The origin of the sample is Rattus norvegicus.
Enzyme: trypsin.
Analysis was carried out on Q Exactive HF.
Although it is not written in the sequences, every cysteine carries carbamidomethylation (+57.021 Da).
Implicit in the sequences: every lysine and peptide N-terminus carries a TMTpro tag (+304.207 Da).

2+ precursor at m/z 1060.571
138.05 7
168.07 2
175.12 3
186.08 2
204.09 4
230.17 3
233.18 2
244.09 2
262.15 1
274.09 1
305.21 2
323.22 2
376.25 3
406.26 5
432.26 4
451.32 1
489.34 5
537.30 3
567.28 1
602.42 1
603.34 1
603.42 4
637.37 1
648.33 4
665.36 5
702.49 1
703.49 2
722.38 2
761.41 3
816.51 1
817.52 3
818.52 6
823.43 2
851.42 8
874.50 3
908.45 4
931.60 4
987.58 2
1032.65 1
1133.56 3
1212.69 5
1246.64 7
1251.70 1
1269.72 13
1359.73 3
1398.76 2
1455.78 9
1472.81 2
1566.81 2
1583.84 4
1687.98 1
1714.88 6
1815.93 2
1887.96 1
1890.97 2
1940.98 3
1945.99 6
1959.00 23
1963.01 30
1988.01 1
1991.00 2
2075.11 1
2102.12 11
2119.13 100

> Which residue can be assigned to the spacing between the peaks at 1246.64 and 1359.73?
Subtraction gives 113.09, which matches the residue mass of leucine or isoleucine (L/I) (113.08).

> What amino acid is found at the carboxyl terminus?
Arginine (R).

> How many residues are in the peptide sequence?
17 residues.

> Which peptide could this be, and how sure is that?
TMQGEGPQLLLSEAVSR
Probability correct: 0.99
Competing matches: none

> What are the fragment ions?
| m/z | ion |
|---|---|
| 175.12 | y1 |
| 244.09 | internal GEG |
| 262.15 | y2 |
| 305.21 | tag ion |
| 406.26 | b1 |
| 432.26 | y4 |
| 537.30 | b2 |
| 637.37 | a3 |
| 648.33 | y6 |
| 665.36 | b3 |
| 722.38 | b4 |
| 761.41 | y7 |
| 823.43 | a5 |
| 851.42 | b5 |
| 874.50 | y8 |
| 908.45 | b6 |
| 987.58 | y9 |
| 1133.56 | b8 |
| 1212.69 | y11 |
| 1246.64 | b9 |
| 1251.70 | y12-H2O |
| 1269.72 | y12 |
| 1359.73 | b10 |
| 1398.76 | y13 |
| 1455.78 | y14 |
| 1472.81 | b11 |
| 1566.81 | y15-NH3 |
| 1583.84 | y15 |
| 1714.88 | y16 |

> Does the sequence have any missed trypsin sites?
No site was missed.

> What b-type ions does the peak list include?
b1, b2, b3, b4, b5, b6, b8, b9, b10 and b11.

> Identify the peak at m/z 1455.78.
For m/z 1455.78, the assignment is y14: the last 14 residues (GEGPQLLLSEAVSR), charge 1+.